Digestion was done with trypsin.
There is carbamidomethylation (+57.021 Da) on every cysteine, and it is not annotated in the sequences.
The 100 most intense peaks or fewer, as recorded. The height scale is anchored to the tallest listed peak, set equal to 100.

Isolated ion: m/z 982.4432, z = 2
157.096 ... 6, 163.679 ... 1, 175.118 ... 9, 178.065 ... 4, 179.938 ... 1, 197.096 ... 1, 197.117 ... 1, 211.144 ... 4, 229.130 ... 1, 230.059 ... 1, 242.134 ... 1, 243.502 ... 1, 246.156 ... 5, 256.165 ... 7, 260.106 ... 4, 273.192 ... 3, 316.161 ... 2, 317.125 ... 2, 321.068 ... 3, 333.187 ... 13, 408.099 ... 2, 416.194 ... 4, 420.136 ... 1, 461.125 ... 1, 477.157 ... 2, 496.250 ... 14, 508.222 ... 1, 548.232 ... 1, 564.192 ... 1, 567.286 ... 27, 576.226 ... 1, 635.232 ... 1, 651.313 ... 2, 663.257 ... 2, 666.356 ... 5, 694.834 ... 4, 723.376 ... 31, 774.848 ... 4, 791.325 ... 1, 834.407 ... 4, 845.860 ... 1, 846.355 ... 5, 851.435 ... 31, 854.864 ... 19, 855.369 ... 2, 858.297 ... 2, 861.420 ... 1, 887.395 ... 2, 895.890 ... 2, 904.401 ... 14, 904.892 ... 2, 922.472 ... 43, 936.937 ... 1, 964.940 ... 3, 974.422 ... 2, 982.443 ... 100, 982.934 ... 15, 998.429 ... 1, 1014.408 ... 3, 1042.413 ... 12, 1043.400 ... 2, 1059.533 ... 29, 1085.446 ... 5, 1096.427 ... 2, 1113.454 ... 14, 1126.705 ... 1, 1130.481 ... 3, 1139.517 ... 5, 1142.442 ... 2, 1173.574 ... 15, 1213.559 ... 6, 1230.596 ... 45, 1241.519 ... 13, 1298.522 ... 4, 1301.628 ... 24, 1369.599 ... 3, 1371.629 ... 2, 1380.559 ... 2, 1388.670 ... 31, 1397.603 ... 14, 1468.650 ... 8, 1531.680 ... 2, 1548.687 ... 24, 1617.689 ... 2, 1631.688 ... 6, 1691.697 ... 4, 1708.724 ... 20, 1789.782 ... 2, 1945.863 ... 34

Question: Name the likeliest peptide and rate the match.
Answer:
* GVVCCSAGNHAQGVAYSAR (confident)

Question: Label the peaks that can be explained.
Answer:
157.096 → b2
175.118 → y1
229.130 → y2-NH3
246.156 → y2
256.165 → b3
260.106 → int. VC
316.161 → y3-NH3
321.068 → int. CC
333.187 → y3
408.099 → int. CCS
416.194 → b4
420.136 → int. VCC
496.250 → y4
548.232 → b11-H2O 2+
567.286 → y5
576.226 → b5
651.313 → y13 2+
663.257 → b6
666.356 → y6
694.834 → y14 2+
723.376 → y7
774.848 → y15 2+
791.325 → b8
834.407 → y8-NH3
845.860 → y16-H2O 2+
846.355 → y16-NH3 2+
851.435 → y8
854.864 → y16 2+
855.369 → y16 2+ M+1
895.890 → y17-NH3 2+
904.401 → y17 2+
922.472 → y9
982.443 → precursor 2+
1042.413 → b10
1059.533 → y10
1096.427 → b11-NH3
1113.454 → b11
1173.574 → y11
1213.559 → y12-NH3
1230.596 → y12
1241.519 → b12
1298.522 → b13
1301.628 → y13
1369.599 → a14
1371.629 → y14-NH3
1388.670 → y14
1397.603 → b14
1468.650 → b15
1531.680 → y15-NH3
1548.687 → y15
1631.688 → b16
1691.697 → y16-NH3
1708.724 → y16
1789.782 → b18

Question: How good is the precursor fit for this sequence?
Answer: We calculate m/z 982.4467, so the error is -3.6 ppm.

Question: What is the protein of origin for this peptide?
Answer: Threonine dehydratase (SMACR_07383, A0A8S8ZL54), residues 183 to 201.

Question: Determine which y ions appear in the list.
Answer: y1, y2, y3, y4, y5, y6, y7, y8, y9, y10, y11, y12, y13, y14, y15, y16 and y17.

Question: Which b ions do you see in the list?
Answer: b2, b3, b4, b5, b6, b8, b10, b11, b12, b13, b14, b15, b16 and b18.